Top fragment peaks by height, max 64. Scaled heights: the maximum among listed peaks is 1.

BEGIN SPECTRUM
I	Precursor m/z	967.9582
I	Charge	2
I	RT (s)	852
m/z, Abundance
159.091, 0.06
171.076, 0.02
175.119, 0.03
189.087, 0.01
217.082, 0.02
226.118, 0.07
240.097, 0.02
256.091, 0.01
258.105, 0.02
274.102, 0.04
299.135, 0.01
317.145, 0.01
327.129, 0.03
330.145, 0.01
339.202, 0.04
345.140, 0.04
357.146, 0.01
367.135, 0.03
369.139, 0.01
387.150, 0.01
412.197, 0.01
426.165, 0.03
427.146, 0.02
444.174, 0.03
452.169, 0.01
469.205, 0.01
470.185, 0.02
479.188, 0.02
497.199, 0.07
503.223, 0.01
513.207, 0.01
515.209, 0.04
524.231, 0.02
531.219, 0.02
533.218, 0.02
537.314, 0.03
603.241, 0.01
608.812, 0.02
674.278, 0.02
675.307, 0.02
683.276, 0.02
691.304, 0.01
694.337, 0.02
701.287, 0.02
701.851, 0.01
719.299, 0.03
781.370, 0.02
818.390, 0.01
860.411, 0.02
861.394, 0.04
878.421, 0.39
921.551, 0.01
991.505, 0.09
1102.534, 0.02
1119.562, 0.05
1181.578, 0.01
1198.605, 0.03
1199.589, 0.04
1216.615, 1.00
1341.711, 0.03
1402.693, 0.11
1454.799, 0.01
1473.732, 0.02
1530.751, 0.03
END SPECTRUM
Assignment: STSEGAWPQLPSGLSMMR [very strong, 99%]
Mods: none
Chemical formula: C82H131N23O27S2
Monoisotopic mass: 1933.9026 Da
Share of listed intensity explained: 82%
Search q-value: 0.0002
Neutral mass: 1933.902 Da
Residues whose order the peaks leave open: S1-T2, S3-E4, G13-L14, S15-M17
Matched peaks:
* 175.119 = y1
* 524.231 = y4
* 694.337 = y6
* 781.370 = y7
* 878.421 = y8
* 991.505 = y9
* 1119.562 = y10
* 1216.615 = y11
* 608.812 = y11^2
* 1402.693 = y12
* 701.851 = y12^2
* 1473.732 = y13
* 1530.751 = y14
* 189.087 = b2
* 533.218 = b6
* 719.299 = b7
* 860.411 = y8-H2O
* 861.394 = y8-NH3
* 1102.534 = y10-NH3
* 1198.605 = y11-H2O
* 1199.589 = y11-NH3
* 171.076 = b2-H2O
* 258.105 = b3-H2O
* 387.150 = b4-H2O
* 444.174 = b5-H2O
* 515.209 = b6-H2O
* 701.287 = b7-H2O
* 691.304 = a7
* 217.082 = internal SE
* 226.118 = internal PQ
* 256.091 = internal SEG-H2O
* 274.102 = internal SEG
* 339.202 = internal PQL
* 345.140 = internal SEGA
* 412.197 = internal WPQ
* 159.091 = Imm-W

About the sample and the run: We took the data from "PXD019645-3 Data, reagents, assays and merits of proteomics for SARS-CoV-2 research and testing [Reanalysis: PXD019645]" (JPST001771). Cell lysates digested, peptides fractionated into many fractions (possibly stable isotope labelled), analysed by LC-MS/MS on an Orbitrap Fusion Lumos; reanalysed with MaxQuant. Recorded for this sample: material: cells. Protein cleavage by trypsin. The instrument was Orbitrap Fusion Lumos.